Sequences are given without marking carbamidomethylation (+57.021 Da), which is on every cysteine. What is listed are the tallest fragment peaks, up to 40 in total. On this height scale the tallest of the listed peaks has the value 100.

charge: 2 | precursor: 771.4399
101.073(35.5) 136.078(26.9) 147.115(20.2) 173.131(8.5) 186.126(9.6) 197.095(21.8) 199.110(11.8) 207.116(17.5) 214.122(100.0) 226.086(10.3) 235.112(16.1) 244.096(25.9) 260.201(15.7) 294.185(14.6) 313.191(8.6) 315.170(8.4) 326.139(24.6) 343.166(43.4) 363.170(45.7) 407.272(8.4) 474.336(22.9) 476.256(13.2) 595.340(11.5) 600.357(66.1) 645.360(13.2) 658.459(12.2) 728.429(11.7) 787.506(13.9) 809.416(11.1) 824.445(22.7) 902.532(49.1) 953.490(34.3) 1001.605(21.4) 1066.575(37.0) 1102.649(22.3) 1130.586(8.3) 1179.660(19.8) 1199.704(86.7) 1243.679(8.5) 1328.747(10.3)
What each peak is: y1 (147.12); a2 (186.13); b2-NH3 (197.10); PT internal (199.11); b2 (214.12); NE-H2O internal (226.09); NE internal (244.10); y2 (260.20); a3 (315.17); b3-NH3 (326.14); b3 (343.17); y4 (474.34); y11++ (600.36); y6 (658.46); y7 (787.51); y8 (902.53); y9 (1001.61); y10 (1102.65); y11 (1199.70); y12 (1328.75)
What it could be:
- VNEPTVDEAITILK | firm
Chemical formula: C68H116N16O24
Monoisotopic mass: 1540.8348 Da
Explained intensity: 62%
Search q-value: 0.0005
Measured neutral mass: 1540.865 Da
Residues the ladder does not order: V1-N2, A9-I10, T11-I12
Another precursor seems to contribute: YAQLLETQGMIFK (2+), giving b2 (235.11); y2 (294.19); b3 (363.17); y3 (407.27); b4 (476.26); y5 (595.34); y7 (824.45); y8 (953.49); y9 (1066.58); y10 (1179.66)

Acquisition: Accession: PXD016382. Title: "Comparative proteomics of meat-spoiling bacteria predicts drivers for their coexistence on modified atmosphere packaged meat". Sample conditions: material: bacterial cells; medium: meat simulation medium; time: exponential growth phase. enzyme=trypsin. Spectra from Q Exactive HF-X, fragmentation method HCD.